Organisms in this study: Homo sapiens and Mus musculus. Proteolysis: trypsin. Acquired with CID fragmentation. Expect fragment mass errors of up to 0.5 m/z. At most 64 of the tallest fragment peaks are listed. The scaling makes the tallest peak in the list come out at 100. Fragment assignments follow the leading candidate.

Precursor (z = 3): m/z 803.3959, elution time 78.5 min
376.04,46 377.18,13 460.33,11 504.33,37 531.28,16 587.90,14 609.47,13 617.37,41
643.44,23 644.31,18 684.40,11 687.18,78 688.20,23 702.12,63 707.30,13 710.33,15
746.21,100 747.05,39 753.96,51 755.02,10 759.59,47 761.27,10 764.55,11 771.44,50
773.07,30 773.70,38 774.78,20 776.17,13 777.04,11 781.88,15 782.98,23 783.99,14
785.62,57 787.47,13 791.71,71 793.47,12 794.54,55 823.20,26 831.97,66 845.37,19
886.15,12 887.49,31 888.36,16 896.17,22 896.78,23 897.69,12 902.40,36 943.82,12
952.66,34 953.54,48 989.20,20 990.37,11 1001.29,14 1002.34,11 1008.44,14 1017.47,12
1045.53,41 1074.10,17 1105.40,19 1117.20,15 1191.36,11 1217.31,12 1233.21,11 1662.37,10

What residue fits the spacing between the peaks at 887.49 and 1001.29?
The separation is 113.80, consistent with asparagine (N) at residue mass 114.04.

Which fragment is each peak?
* 376.04 = y_4
* 377.18 = y_4 isotope
* 460.33 = b_2
* 504.33 = y_5
* 531.28 = b_3
* 609.47 = b_10++
* 617.37 = y_6
* 687.18 = b_5
* 688.20 = b_5 isotope
* 710.33 = b_12++
* 746.21 = y_7
* 747.05 = y_7 isotope
* 753.96 = b_13++
* 761.27 = y_15++
* 831.97 = b_15++
* 845.37 = y_8
* 887.49 = b_7
* 888.36 = b_7 isotope
* 896.78 = b_16++
* 902.40 = y_9
* 952.66 = b_17++
* 989.20 = y_10
* 990.37 = y_10 isotope
* 1001.29 = b_8
* 1002.34 = b_8 isotope
* 1045.53 = b_19++
* 1074.10 = b_20++
* 1191.36 = y_12

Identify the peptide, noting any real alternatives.
(+229.16)-ETAGVLSNDTSDSGVELQGGSR (99%)

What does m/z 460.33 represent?
The ion b_2 accounts for m/z 460.33: the first 2 residues (ET), charge 1+.